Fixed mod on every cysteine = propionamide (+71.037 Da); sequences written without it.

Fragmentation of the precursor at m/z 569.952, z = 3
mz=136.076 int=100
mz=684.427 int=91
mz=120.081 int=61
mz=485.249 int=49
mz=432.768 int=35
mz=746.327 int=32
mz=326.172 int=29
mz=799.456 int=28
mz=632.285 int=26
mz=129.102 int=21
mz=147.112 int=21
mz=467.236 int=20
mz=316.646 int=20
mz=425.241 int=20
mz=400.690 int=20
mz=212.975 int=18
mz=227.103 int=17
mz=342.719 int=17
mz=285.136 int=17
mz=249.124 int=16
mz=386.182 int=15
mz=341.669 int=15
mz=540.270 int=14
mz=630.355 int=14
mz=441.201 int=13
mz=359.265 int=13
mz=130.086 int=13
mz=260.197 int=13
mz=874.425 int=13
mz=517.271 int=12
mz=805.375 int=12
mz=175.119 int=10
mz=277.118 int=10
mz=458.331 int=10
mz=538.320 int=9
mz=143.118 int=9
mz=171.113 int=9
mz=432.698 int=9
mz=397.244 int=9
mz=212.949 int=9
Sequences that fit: {"HFTVM[Oxidation]NYDPEVVLK": "near certain"}
Modifications: oxidation on M5 | Monoisotopic mass: 1706.8338 Da | Bonds covered: 11 of 13 | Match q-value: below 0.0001 | From protein: Tubulin tyrosine ligase like 12 (TTLL12, Q08E58) | Protein positions: 522-535 | Taxon: Bos taurus | Order taken from the database: H1-F2, P9-E10
Matched peaks:
120.081: immonium F
129.102: y1-H2O
130.086: y1-NH3
136.076: immonium Y
147.112: y1
227.103: int PE
249.124: int FT
260.197: y2
285.136: b2
316.646: b5²⁺
326.172: int PEV
342.719: y6²⁺
359.265: y3
386.182: b3
425.241: int PEVV
458.331: y4
467.236: b4-H2O
485.249: b4
538.320: int PEVVL
632.285: b5
684.427: y6
746.327: b6
799.456: y7

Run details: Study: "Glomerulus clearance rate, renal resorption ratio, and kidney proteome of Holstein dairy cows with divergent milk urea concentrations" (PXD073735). The sample under study is from Bos taurus. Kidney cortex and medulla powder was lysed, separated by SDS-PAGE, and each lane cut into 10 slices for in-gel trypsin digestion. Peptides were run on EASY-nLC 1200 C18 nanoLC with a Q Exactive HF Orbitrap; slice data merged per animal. Experimental condition: strain: German Holstein; material: kidney cortex and medulla; medium: total mixed ration, 15% crude protein. Digestion: trypsin. Recorded on Q Exactive HF.